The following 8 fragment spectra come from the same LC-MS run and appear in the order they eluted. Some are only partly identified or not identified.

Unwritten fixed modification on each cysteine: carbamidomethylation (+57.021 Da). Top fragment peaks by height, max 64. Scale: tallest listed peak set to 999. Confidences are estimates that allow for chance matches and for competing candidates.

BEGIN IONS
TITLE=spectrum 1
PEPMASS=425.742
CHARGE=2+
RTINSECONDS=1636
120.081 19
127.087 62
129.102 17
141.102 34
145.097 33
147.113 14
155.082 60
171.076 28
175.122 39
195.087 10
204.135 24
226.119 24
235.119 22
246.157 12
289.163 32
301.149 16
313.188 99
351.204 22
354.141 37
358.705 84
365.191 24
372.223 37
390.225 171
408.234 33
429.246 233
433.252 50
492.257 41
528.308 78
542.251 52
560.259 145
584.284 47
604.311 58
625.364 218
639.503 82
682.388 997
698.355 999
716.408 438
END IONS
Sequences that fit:
- APGPVGPAGK, 0.99
Bond coverage: 8 of 9 | Protein's organism: Homo sapiens | Measured neutral mass: 849.469 Da
Ions assigned:
127.087	internal PG-CO
129.102	y1-H2O
141.102	a2
147.113	y1
155.082	internal PG
204.135	y2
226.119	b3
313.188	y7++
351.204	internal PGPV
372.223	y4
390.225	y9++
429.246	y5
528.308	y6
625.364	y7
682.388	y8

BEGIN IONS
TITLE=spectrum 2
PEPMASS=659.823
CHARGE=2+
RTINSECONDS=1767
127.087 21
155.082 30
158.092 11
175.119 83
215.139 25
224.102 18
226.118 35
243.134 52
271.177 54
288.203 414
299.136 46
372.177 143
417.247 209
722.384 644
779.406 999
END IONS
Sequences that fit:
- GPSGP(ox)QGP(ox)GGPPGPK, 0.20
- GPSGP(ox)QGPGGPP(ox)GPK, 0.20
Too few site-determining ions to place the modification firmly.
Measured neutral mass: 1317.631 Da
Ions assigned for the leading candidate:
127.087	a2
155.082	b2
224.102	b3-H2O
299.136	b4
722.384	y8
779.406	y9

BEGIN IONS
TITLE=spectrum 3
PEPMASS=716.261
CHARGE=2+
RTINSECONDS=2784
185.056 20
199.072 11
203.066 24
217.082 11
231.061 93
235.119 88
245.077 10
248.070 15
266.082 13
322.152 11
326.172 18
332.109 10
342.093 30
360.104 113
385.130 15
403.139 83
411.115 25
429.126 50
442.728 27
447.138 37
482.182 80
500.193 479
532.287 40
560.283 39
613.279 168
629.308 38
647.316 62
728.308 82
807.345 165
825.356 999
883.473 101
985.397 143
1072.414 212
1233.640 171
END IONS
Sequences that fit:
- DDESCPDLPHSC, 0.99
Bond coverage: 9 of 11 | Protein's organism: Homo sapiens | Measured neutral mass: 1430.507 Da
Ions assigned:
199.072	internal ES-H2O
203.066	a2
217.082	internal ES
231.061	b2
235.119	internal PH
245.077	internal DE
248.070	y2-H2O
266.082	y2
322.152	internal PHS
326.172	internal PDL
332.109	a3
342.093	b3-H2O
360.104	b3
385.130	y3-H2O
403.139	y3
429.126	b4-H2O
447.138	b4
482.182	y4-H2O
500.193	y4
560.283	internal PDLPH
613.279	y5
647.316	internal PDLPHS
728.308	y6
807.345	y7-H2O
825.356	y7
985.397	y8
1072.414	y9

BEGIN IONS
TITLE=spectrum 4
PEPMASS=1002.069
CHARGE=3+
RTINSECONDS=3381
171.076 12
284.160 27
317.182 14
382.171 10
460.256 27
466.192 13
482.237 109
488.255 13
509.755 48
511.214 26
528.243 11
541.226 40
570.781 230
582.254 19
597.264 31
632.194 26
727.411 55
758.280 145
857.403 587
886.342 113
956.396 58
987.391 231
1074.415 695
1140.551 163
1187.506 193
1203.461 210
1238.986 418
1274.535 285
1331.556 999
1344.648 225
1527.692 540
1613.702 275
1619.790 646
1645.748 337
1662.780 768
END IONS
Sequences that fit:
- LGNNEACSSCHCSPVGSLSTQ(deam)CDSYGR, 0.85
Bond coverage: 12 of 26 | Protein's organism: Homo sapiens | Measured neutral mass: 3003.185 Da
Ions assigned:
284.160	internal SPV
382.171	b4-NH3
482.237	y4
511.214	b5-NH3
528.243	b5
582.254	b6-NH3
597.264	y5
886.342	y7
956.396	y17++
987.391	y8
1074.415	y9
1187.506	y10
1203.461	y21++
1238.986	y22++
1274.535	y11
1331.556	y12
1527.692	y14

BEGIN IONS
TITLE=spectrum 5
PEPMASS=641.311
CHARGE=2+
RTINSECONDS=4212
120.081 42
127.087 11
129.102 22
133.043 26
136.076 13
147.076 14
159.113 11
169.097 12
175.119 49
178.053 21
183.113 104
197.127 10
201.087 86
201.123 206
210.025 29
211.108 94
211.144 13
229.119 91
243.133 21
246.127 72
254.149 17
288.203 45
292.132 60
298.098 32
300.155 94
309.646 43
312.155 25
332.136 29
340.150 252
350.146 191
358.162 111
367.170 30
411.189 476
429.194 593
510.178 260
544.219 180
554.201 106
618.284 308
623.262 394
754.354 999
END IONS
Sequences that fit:
- EVEAVIPDHCI, 0.95
Bond coverage: 6 of 10 | Protein's organism: Homo sapiens | Measured neutral mass: 1280.607 Da
Ions assigned:
133.043	immonium C(cam)
201.087	internal EA
201.123	a2
211.108	b2-H2O
211.144	internal IP
229.119	b2
292.132	y2
298.098	internal HC
300.155	internal VEA
340.150	b3-H2O
350.146	internal PDH
358.162	b3
411.189	b4-H2O
429.194	b4
510.178	internal PDHC
544.219	y4
623.262	y5-H2O
754.354	y6

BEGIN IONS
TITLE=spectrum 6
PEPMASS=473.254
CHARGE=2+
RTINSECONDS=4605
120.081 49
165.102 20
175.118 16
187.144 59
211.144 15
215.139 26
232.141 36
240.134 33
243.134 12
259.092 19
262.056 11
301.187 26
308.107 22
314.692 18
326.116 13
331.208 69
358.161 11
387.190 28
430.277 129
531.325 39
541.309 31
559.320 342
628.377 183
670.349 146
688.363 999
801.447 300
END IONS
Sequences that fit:
- (carb)-TIEEVVGR, 0.90
Bond coverage: 7 of 7 | Protein's organism: Homo sapiens | Measured neutral mass: 944.493 Da
Ions assigned:
175.118	y1
215.139	internal IE-CO
232.141	y2
240.134	b2-H2O
243.134	internal IE
259.092	internal EE
331.208	y3
358.161	internal EEV
387.190	b3
430.277	y4
541.309	y5-H2O
559.320	y5
670.349	y6-H2O
688.363	y6
801.447	y7

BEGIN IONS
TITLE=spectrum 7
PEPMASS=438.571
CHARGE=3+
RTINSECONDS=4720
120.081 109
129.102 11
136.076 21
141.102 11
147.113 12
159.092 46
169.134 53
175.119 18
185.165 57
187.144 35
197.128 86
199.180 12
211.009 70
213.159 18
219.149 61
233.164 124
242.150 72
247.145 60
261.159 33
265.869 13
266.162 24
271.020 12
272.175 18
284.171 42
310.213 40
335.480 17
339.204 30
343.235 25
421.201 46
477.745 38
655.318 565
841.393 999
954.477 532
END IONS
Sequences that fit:
- LFVLWDQQHK, 0.99
Bond coverage: 6 of 9 | Protein's organism: Homo sapiens | Measured neutral mass: 1312.691 Da
Ions assigned:
120.081	immonium F
129.102	y1-H2O
147.113	y1
159.092	immonium W
185.165	internal VL-CO
213.159	internal VL
219.149	internal FV-CO
233.164	a2
247.145	internal FV
261.159	b2
266.162	y2-H2O
284.171	y2
421.201	y6++
477.745	y7++
655.318	y5
841.393	y6
954.477	y7

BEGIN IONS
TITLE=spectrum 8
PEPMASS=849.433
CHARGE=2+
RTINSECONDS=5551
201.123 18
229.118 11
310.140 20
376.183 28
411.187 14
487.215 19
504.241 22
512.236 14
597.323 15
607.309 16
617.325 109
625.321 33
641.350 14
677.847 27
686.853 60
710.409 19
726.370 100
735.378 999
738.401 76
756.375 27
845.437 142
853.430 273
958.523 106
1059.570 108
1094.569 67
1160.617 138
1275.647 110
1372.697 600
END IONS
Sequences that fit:
- DLPPDTTLLDLQNN(deam)K, 0.65
- DLPPDTTLLDLQN(deam)NK, 0.35
Too few site-determining ions to place the modification firmly.
Protein's organism: Homo sapiens | Measured neutral mass: 1696.851 Da
Ions assigned for the leading candidate:
201.123	a2
229.118	b2
310.140	internal PPD
376.183	y3
411.187	internal PPDT
487.215	y4-NH3
504.241	y4
512.236	internal PPDTT
617.325	y5
625.321	internal PPDTTL
641.350	internal PDTTLL
677.847	y12-H2O++
686.853	y12++
726.370	y13-H2O++
735.378	y13++
845.437	y7
853.430	b8
958.523	y8
1059.570	y9
1160.617	y10
1275.647	y11
1372.697	y12

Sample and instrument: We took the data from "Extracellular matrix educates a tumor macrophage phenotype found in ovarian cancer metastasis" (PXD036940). This sample is of Homo sapiens origin. The study asks whether the tumor extracellular matrix directly educates tumor-associated macrophage phenotypes in ovarian cancer omental metastasis. Patient metastatic tissues were decellularized, and their ECM composition was profiled by ECM-focused proteomics; these profiles were grouped into ECM composition groups and related to disease score and immune cell counts. Monocytes were then cultured on the decellularized tissues. Decellularized tissue sections; ECM enriched, solubilized in 8 M urea, reduced, alkylated, Lys-C and trypsin digested; label-free nanoUPLC-MS/MS (Orbitrap), Mascot search. Recorded for this sample: clinical group: ovarian cancer metastasis; extract: ECM enrichment, urea solubilization, trypsin digest. Cleavage enzyme: trypsin. The peptides were measured on Q Exactive.